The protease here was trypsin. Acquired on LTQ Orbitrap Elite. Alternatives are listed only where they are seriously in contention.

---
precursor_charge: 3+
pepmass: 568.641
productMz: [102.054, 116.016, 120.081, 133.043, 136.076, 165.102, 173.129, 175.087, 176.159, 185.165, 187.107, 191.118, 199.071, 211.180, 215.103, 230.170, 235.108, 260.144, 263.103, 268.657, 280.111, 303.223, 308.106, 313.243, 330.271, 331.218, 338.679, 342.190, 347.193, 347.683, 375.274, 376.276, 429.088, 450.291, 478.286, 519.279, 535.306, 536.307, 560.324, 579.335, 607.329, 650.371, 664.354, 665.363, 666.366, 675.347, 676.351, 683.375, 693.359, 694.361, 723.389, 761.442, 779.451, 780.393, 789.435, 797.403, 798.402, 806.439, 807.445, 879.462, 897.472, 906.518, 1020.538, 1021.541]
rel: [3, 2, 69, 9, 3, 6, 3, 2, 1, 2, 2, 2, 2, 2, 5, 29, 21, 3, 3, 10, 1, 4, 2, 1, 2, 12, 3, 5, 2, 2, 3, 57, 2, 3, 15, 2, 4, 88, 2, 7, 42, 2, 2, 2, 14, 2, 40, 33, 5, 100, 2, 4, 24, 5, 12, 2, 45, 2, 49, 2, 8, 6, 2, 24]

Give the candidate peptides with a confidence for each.
(+229.16)-TFESLVDFC(+57.02)K(+229.16) (confidence 99%)

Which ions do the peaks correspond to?
102.054 = immonium E; 120.081 = immonium F; 133.043 = immonium C(cam); 187.107 = internal VD-CO; 215.103 = internal VD; 230.170 = tag ion; 235.108 = internal DF-CO; 260.144 = y2-NH3 2+; 263.103 = internal DF; 268.657 = y2 2+; 280.111 = internal FC(+57.02)-CO; 303.223 = a1; 308.106 = internal FC(+57.02); 331.218 = b1; 342.190 = y3 2+; 376.276 = y1; 450.291 = a2; 478.286 = b2; 519.279 = y2-NH3; 536.307 = y2; 579.335 = a3; 607.329 = b3; 665.363 = y3-H2O; 666.366 = a4; 676.351 = b4-H2O; 683.375 = y3; 694.361 = b4; 779.451 = a5; 780.393 = y4-H2O; 789.435 = b5-H2O; 798.402 = y4; 807.445 = b5; 879.462 = y5-H2O; 897.472 = y5; 906.518 = b6; 1021.541 = b7

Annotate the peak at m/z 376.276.
The m/z 376.276 peak is y1, meaning the last residue (K), charge 1+.

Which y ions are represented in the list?
y1, y2, y3, y4 and y5.

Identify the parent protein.
Hydroxyacyl-coenzyme A dehydrogenase, mitochondrial (Hadh, Q9WVK7), residues 193 to 202 (shared; other genes: 1).